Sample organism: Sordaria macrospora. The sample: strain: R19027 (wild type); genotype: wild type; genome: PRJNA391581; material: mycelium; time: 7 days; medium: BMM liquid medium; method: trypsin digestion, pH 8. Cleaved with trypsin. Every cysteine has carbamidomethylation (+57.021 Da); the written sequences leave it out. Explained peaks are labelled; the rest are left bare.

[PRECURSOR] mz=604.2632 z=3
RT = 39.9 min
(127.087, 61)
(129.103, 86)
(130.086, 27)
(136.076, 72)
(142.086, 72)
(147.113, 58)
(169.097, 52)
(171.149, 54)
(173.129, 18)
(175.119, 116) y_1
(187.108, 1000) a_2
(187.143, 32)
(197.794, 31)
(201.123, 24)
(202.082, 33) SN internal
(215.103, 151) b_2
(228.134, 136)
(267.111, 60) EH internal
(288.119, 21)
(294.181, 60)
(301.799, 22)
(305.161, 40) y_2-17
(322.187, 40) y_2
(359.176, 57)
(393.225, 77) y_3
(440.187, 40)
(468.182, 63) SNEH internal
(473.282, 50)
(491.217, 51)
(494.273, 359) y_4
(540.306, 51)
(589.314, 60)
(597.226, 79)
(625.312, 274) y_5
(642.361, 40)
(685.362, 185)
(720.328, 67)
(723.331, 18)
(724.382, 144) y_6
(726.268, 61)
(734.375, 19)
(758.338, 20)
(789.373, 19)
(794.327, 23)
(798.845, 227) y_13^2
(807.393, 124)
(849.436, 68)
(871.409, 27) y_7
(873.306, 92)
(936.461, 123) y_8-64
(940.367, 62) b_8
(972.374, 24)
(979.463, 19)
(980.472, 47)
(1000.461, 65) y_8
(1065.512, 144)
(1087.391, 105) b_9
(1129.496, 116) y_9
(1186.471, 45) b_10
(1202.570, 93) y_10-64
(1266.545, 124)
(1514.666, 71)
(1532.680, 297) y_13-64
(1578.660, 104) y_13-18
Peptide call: DVSNEHEEM(ox)VMTAFR, probability 99%
PTMs: oxidation on M9
Molecular formula: C74H115N21O28S2
Monoisotopic mass: 1809.7662 Da
Error: +0.9 ppm
Explained intensity: 60%
Backbone bonds with an ion: 10 of 14
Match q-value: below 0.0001
Organism: Sordaria macrospora
Another precursor seems to contribute: LNMYPDGGIAR, charge 2, m/z 603.80; its peaks: b_2 228.134, b_3 359.176, y_5 473.282, y_7 685.362, y_9 979.463